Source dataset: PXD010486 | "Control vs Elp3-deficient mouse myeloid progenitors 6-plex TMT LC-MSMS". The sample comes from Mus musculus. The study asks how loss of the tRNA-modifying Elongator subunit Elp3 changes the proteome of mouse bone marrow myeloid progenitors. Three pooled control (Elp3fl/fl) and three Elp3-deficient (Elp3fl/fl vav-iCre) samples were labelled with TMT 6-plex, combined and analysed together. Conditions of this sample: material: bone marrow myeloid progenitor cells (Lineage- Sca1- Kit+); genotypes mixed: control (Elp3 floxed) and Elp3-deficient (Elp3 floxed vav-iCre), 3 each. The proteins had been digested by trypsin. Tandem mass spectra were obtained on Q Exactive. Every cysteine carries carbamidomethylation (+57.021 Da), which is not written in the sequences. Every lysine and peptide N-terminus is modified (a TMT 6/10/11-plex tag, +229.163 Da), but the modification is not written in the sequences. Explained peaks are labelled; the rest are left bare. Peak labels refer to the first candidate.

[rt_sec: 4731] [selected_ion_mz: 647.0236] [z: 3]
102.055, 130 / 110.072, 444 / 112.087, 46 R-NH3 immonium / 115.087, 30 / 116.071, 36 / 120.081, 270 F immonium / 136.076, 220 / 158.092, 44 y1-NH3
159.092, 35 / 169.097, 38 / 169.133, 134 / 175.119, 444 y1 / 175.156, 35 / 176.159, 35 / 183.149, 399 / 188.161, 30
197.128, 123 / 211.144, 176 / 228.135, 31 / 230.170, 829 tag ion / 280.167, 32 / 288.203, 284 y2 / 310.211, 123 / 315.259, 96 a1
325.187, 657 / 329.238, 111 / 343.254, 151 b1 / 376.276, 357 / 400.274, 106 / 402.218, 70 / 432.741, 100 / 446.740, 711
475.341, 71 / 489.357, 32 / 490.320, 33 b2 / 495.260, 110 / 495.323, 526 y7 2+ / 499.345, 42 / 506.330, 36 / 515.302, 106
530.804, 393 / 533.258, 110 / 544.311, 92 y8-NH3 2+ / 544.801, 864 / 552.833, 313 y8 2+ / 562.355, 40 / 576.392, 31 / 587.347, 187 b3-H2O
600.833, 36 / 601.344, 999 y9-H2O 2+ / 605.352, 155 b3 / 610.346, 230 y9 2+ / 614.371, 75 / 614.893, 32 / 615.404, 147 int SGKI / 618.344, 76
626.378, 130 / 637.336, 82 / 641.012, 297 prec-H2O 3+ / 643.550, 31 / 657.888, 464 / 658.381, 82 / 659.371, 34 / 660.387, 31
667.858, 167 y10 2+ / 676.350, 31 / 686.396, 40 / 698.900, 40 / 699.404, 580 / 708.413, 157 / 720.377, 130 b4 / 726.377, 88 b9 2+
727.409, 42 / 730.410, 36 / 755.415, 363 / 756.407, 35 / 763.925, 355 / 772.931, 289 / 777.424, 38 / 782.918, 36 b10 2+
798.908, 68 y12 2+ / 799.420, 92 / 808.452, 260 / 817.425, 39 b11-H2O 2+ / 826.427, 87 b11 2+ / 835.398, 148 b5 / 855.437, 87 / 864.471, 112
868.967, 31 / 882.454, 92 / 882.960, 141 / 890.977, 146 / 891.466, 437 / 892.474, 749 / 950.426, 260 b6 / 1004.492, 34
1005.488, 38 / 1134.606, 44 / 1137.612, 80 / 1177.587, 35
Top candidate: LFDDDDSGKISLR (99%)
Formula: C79[13C]8H141N19[15N]2O28
Calculated monoisotopic mass: 1938.0464 Da
Matched intensity: 35%
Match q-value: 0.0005
Measured neutral mass: 1938.049 Da
Order taken from the database: S7-K9